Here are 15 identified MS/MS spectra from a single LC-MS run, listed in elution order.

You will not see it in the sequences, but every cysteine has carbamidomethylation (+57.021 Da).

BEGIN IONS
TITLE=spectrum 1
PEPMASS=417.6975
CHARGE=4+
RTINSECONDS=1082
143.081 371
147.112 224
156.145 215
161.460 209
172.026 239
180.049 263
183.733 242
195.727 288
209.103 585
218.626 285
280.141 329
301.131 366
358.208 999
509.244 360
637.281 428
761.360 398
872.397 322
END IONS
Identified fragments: 147.11: y1 +K, 358.21: y3 +PN, 761.36: y6 +CDK, 509.24: y9++ +GAQ, 143.08: b2 +AA, 872.40: y7-NH3, 209.10: int(AH), 280.14: int(AAH), 301.13: int(HY)
Likeliest peptide: AAAHHYGAQCDKPNK
Estimated probability: 90%
Could also be: none close
Modifications: only the fixed ones; Error: -1.5 ppm

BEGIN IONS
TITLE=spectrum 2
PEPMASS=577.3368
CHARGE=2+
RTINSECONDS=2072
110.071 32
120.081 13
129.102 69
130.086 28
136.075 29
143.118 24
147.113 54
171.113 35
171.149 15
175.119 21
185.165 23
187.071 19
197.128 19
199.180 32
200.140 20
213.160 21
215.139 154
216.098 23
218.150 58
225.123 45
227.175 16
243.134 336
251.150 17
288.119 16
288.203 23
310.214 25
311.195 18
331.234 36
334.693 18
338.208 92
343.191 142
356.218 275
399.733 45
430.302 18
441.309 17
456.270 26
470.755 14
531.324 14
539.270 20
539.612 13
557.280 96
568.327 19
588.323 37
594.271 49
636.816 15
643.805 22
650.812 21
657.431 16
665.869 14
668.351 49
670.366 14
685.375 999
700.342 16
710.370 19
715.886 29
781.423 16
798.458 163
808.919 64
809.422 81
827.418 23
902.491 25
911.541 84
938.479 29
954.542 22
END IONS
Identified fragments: 147.11: y1 +K, 588.32: y5, 685.38: y6 +P, 343.19: y6++, 798.46: y7 +L, 399.73: y7++, 911.54: y8 +L, 456.27: y8++, 243.13: b2 +EL, 356.22: b3 +L, 129.10: y1-H2O, 130.09: y1-NH3, 668.35: y6-NH3, 225.12: b2-H2O, 338.21: b3-H2O, 215.14: a2, 568.33: precursor-H2O++, 199.18: int(LL-CO), 227.18: int(LL), 539.27: int(PGNNR)
Likeliest peptide: ELLLPGNNRK
Estimated probability: 99%
Could also be: none close
Modifications: none; Error: -2.1 ppm

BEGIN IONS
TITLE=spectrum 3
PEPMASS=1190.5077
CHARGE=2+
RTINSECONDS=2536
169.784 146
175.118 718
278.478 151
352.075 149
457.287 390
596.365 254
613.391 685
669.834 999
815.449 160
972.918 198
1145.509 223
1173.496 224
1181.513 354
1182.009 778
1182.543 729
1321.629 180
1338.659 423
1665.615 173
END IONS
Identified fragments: 175.12: y1 +R, 457.29: y4 +PGK, 613.39: y5 +R, 815.45: y7 +SD, 1338.66: y12, 669.83: y12++, 596.37: y5-NH3, 1321.63: y12-NH3, 1181.51: precursor-H2O++, 1182.01: precursor-H2O++ isotope
Likeliest peptide: GSYECVCADGFTSMSDRPGKR
Estimated probability: 90%
Could also be: none close
Modifications: only the fixed ones; Error: -1.4 ppm

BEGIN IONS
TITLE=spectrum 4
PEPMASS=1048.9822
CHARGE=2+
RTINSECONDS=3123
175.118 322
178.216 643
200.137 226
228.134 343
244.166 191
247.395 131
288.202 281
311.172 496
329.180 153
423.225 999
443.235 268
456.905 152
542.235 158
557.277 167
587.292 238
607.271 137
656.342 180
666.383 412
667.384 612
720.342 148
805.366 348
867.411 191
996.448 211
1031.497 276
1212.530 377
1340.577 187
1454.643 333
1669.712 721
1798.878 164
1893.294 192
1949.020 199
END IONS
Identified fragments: 175.12: y1 +R, 443.24: y4 +GPN, 557.28: y5 +N, 720.34: y6 +Y, 867.41: y7 +F, 996.45: y8 +E, 1212.53: y10 +SE, 1340.58: y11 +Q, 1669.71: y14 +SQN, 228.13: b2 +NL, 329.18: b3 +T, 311.17: b3-H2O, 200.14: a2
Likeliest peptide: NLTVSQNQSEEFYNGPNR
Estimated probability: 99%
Could also be: none close
Modifications: none; Error: -2.9 ppm

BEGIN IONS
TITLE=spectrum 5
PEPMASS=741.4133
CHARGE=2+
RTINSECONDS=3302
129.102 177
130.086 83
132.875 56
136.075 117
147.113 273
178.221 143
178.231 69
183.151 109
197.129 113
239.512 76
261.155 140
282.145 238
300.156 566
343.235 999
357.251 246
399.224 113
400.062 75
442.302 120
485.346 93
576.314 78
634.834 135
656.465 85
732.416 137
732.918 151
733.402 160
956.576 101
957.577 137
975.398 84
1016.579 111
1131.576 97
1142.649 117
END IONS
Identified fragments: 147.11: y1 +K, 357.25: y3 +PL, 485.35: y4 +K, 956.58: y9, 1142.65: y11 +GE, 129.10: y1-H2O, 130.09: y1-NH3, 732.42: precursor-H2O++, 282.15: int(LGE-H2O), 300.16: int(LGE), 732.92: precursor-H2O++ isotope
Likeliest peptide: EPLGEDSVGLKPLK
Estimated probability: 90%
Could also be: none close
Modifications: none; Error: -1.1 ppm

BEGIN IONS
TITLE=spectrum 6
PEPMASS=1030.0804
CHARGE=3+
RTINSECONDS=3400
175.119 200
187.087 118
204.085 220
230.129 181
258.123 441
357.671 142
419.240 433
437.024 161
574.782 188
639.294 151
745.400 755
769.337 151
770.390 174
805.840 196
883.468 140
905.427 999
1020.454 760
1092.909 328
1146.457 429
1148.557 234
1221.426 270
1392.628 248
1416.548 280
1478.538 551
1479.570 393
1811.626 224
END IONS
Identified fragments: 175.12: y1 +R, 419.24: y3 +PF, 745.40: y6 +PTQ, 905.43: y7 +C, 1020.45: y8 +D, 1148.56: y9 +K, 574.78: y9++, 639.29: y10++ +E, 1392.63: y11 +D, 805.84: y13++ +MS, 258.12: b2 +AW, 1146.46: b9, 1478.54: b12 +CGD, 1811.63: b15 +MSD, 230.13: a2
Likeliest peptide: AWLCDRDNDCGDMSDEKDCPTQPFR
Estimated probability: 90%
Could also be: none close
Modifications: only the fixed ones; Error: -0.7 ppm

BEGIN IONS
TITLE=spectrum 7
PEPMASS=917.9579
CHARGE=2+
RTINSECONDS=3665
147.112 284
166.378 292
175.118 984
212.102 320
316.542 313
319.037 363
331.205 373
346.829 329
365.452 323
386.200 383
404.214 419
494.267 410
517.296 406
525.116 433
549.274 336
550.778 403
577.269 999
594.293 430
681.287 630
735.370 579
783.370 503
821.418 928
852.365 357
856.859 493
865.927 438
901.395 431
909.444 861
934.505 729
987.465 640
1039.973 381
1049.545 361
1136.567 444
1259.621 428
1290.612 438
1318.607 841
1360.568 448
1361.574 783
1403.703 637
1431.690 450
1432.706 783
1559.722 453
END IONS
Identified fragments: 147.11: y1 +K, 404.21: y3 +QE, 517.30: y4 +L, 735.37: y6 +SM, 577.27: b5, 987.47: b9, 550.78: b10++ +L, 594.29: b11++ +S, 1318.61: b12 +M, 1431.69: b13 +L, 386.20: y3-H2O, 549.27: a5, 1403.70: a13, 909.44: precursor-NH3++
Likeliest peptide: REGSFPQGQLSMLQEK
Estimated probability: 90%
Could also be: none close
Modifications: none; Error: -1.7 ppm

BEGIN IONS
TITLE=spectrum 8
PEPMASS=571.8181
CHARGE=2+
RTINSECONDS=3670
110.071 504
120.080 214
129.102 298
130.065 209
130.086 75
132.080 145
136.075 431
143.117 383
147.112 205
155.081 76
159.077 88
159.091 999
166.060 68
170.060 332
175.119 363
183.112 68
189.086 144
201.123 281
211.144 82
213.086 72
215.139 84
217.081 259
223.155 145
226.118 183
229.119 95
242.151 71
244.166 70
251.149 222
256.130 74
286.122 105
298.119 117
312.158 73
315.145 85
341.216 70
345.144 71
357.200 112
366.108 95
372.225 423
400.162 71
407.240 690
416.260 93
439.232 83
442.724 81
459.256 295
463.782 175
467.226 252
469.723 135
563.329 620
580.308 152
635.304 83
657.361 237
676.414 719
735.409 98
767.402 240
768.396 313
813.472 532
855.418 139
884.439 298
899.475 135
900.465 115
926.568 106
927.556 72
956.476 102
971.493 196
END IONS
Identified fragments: 175.12: y1 +R, 416.26: y3 +LQ, 563.33: y4 +F, 676.41: y5 +L, 813.47: y6 +H, 407.24: y6++, 463.78: y7++ +I, 217.08: b2 +SE, 467.23: b4 +IH, 580.31: b5 +L, 312.16: b3-H2O, 189.09: a2, 439.23: a4, 110.07: imm. H, 120.08: imm. F
Likeliest peptide: SEIHLFLQR
Estimated probability: 99%
Could also be: none close
Modifications: none; Error: -2.4 ppm

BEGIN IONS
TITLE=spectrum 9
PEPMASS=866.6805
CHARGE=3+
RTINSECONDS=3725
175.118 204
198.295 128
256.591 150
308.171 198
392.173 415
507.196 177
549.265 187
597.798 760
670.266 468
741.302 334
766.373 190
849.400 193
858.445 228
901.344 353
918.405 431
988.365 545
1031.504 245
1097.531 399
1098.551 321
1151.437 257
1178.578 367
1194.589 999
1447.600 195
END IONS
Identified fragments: 175.12: y1 +R, 392.17: y3 +GC, 507.20: y4 +D, 670.27: y5 +Y, 741.30: y6 +A, 901.34: y7 +C, 988.37: y8 +S, 1151.44: y9 +Y, 918.41: b8, 1031.50: b9 +I, 1447.60: b13
Likeliest peptide: FLNHEGYGIGDDEYSCAYDGCR
Estimated probability: 90%
Could also be: none close
Modifications: only the fixed ones; Error: -1.0 ppm

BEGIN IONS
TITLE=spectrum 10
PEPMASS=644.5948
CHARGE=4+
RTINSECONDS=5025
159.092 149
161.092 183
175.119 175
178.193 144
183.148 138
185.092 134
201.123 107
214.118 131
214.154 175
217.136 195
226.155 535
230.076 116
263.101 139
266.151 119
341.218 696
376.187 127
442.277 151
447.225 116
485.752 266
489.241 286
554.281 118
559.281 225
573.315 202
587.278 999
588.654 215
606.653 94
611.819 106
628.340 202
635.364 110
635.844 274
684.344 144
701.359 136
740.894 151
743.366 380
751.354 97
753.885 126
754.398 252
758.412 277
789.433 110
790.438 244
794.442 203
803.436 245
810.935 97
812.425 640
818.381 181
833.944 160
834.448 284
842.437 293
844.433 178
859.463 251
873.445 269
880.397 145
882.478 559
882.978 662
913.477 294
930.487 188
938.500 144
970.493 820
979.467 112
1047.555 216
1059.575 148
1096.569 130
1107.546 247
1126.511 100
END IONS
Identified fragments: 175.12: y1 +R, 489.24: y5, 758.41: y8 +LGV, 873.45: y9 +D, 970.49: y10 +P, 485.75: y10++, 1107.55: y11 +H, 554.28: y11++, 740.89: y14++ +LFL, 790.44: y15++ +V, 833.94: y16++ +S, 882.48: y17++ +P, 588.65: y17+++, 587.28: b5, 684.34: b6 +P, 812.43: b7 +K, 803.44: b14++, 606.65: b16+++ +PD, 979.47: b9-NH3, 794.44: b14-H2O++, 559.28: a5, 185.09: int(PS), 214.12: int(GVG), 226.16: int(PK), 834.45: y16++ isotope, 882.98: y17++ isotope
Likeliest peptide: ERDSVPKPSVLFLHPDLGVGGAER
Estimated probability: 99%
Could also be: none close
Modifications: none; Error: -2.1 ppm

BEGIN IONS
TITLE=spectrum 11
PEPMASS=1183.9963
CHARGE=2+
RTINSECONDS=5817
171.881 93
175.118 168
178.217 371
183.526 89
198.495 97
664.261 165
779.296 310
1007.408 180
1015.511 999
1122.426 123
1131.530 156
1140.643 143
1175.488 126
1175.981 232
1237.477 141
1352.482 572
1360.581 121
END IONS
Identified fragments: 175.12: y1 +R, 1015.51: y8, 1360.58: y11 +DDD, 664.26: b5, 779.30: b6 +D, 1007.41: b8 +ID, 1122.43: b9 +D, 1237.48: b10 +D, 1352.48: b11 +D, 1175.49: precursor-NH3++, 1175.98: precursor-NH3++ isotope
Likeliest peptide: NRDYDDIDDDDPFNPQAWR
Estimated probability: 90%
Could also be: none close
Modifications: none; Error: -2.3 ppm

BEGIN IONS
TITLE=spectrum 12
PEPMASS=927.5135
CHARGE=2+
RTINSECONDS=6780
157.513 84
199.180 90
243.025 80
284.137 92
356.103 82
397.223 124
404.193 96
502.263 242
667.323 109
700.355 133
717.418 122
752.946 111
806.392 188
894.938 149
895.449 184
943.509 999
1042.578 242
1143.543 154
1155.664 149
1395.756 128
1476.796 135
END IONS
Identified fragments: 717.42: y6, 943.51: y8 +PE, 1042.58: y9 +V, 1155.66: y10 +L, 1395.76: y12-NH3, 199.18: a2
Likeliest peptide: LLSQQELVPELENTIK
Estimated probability: 90%
Could also be: none close
Modifications: none; Error: -1.2 ppm

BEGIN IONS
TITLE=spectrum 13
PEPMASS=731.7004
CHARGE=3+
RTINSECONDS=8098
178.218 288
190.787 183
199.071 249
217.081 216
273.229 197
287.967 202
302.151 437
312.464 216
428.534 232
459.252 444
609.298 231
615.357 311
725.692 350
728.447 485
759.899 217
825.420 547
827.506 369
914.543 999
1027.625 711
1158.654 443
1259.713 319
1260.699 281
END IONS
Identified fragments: 459.25: y4, 615.36: y5 +R, 728.45: y6 +L, 827.51: y7 +V, 914.54: y8 +S, 1027.63: y9 +L, 1158.65: y10 +M, 1259.71: y11 +T, 199.07: b2-NH3, 725.69: precursor-H2O+++, 217.08: int(SE)
Likeliest peptide: QSLSEMEETMLSVLRPSQK
Estimated probability: 90%
Could also be: none close
Modifications: none; Error: -1.1 ppm

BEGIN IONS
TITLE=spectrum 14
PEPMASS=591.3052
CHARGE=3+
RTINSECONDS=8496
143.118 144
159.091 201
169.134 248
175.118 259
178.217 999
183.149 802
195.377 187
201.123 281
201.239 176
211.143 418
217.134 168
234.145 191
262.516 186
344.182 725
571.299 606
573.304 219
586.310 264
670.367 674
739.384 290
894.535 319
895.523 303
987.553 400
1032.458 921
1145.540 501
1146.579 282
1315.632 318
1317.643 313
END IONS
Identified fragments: 344.18: y3 +PID, 571.30: b4, 670.37: b5 +V, 1032.46: b8 +SCD, 1145.54: b9 +L, 739.38: b6-H2O, 183.15: int(LP-CO), 211.14: int(LP), 159.09: imm. W
Likeliest peptide: RLWDVSCDLLGLPID
Estimated probability: 90%
Could also be: none close
Modifications: only the fixed ones; Error: -2.1 ppm

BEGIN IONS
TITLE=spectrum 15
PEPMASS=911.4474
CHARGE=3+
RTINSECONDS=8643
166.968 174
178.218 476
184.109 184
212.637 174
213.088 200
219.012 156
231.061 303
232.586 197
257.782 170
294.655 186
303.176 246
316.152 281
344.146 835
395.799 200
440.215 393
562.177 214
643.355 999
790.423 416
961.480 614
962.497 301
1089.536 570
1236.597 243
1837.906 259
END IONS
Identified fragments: 303.18: y2 +QR, 643.36: y6, 790.42: y7 +F, 961.48: y9 +GN, 1089.54: y10 +Q, 1236.60: y11 +F, 231.06: b2 +DD, 344.15: b3 +L, 316.15: a3, 213.09: int(PD), 440.22: int(PDLN)
Likeliest peptide: DDLLPDLNPVEQFFQGNFPGSVQR
Estimated probability: 90%
Could also be: none close
Modifications: none; Error: -1.4 ppm

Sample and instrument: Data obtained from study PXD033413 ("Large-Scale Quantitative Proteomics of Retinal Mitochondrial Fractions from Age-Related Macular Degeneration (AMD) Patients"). Organism: Homo sapiens. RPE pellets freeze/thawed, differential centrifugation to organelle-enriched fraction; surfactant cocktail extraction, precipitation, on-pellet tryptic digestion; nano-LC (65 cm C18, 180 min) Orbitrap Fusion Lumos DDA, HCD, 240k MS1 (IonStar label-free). Sample details: material: retinal pigment epithelium, organelle-enriched fraction; clinical group: early AMD (Minnesota Grading System stage 2). Protein cleavage by trypsin. These spectra were measured on Orbitrap Fusion Lumos.